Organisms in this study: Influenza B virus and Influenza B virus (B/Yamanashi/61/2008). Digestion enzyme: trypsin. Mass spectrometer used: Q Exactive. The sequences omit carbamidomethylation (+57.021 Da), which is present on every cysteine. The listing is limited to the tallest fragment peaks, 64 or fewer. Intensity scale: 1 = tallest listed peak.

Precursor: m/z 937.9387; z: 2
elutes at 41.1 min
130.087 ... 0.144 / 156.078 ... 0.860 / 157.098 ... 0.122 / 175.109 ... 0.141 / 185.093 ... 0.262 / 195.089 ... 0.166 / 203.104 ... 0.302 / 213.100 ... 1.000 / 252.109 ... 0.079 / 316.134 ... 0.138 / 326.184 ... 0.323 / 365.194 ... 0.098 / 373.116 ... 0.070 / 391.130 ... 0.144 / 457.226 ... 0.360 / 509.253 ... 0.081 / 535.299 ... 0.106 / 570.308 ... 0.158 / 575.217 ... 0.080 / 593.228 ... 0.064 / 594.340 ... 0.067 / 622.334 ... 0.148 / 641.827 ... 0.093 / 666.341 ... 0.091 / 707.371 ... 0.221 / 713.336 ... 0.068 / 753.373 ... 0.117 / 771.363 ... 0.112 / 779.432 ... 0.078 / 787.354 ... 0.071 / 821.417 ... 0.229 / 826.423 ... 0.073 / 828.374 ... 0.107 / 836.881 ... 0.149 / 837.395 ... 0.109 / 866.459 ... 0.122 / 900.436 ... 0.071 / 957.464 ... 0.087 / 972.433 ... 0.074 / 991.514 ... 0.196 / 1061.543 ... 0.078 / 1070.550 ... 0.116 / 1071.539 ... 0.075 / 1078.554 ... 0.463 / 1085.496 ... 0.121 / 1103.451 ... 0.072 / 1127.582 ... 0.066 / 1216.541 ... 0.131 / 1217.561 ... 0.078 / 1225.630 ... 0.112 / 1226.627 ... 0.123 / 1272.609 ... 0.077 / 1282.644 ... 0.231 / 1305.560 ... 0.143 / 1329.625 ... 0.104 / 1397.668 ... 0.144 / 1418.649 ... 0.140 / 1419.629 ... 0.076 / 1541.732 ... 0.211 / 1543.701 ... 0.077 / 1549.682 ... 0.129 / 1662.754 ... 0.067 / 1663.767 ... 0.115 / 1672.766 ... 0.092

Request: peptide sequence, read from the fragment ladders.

The precursor at m/z 937.9387 with charge 2+ has a neutral mass of 1873.863 Da.

For the y series, read from the C-terminus and start from water plus a proton (19.018):
y1 156.078: +137.060 = H
y2 213.100: +57.022 = G
y3 326.184: +113.084 = L/I
y4 457.226: +131.042 = M
y5 570.308: +113.082 = L/I
y6 707.371: +137.063 = H
y7 821.417: +114.046 = N
y9 991.514: +170.097 = perhaps A + V, or G + L/I (order unknown)
y10 1078.554: +87.040 = S
y11 1225.630: +147.076 = F
y12 1282.644: +57.014 = G
y13 1397.668: +115.024 = D
y15 1541.732: +144.064 = perhaps G + S (order unknown)
y16 1672.766: +131.034 = M
The gap from the last y ion to the whole peptide (MH+) is 202.10, which corresponds to perhaps T + T

Starting from a proton (1.007), the b series reads from the N-terminus:
b2 203.104: +202.097 = perhaps A + M, or T + T (order unknown)
b? 593.228: +390.124 = an unread stretch
b? 1305.560: +712.332 = an unread stretch
b? 1418.649: +113.089 = L/I
b? 1549.682: +131.033 = M
b? 1662.754: +113.072 = L/I
Between the last b ion and the whole peptide (MH+ - H2O): 194.11 = perhaps P + P

That gives <202.097>M<144.064>DGFS<170.097>NHLMLGH; these steps do not settle the rest. L stands for leucine or isoleucine, which have the same mass.

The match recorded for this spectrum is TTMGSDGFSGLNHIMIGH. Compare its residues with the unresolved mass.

202.097 = TT (calculated 202.095)
144.064 = GS (calculated 144.053)
170.097 = GL (calculated 170.106)
Total: 1873.845 Da calculated, 1873.863 Da from the precursor.

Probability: 0.99
What each peak is: {"156.078": "y1", "175.109": "a2", "185.093": "b2-H2O", "195.089": "y2-H2O", "203.104": "b2", "213.100": "y2", "252.109": "int(NH)", "316.134": "b3-H2O", "326.184": "y3", "365.194": "int(LNH)", "391.130": "int(MGSD)", "457.226": "y4", "570.308": "y5", "575.217": "b6-H2O", "593.228": "b6", "641.827": "y12++", "707.371": "y6", "771.363": "y15++", "821.417": "y7", "828.374": "y16-NH3++", "836.881": "y16++", "991.514": "y9", "1078.554": "y10", "1225.630": "y11", "1226.627": "y11 M+1", "1282.644": "y12", "1305.560": "b13", "1397.668": "y13", "1418.649": "b14", "1541.732": "y15", "1549.682": "b15", "1662.754": "b16", "1663.767": "b16 M+1", "1672.766": "y16"}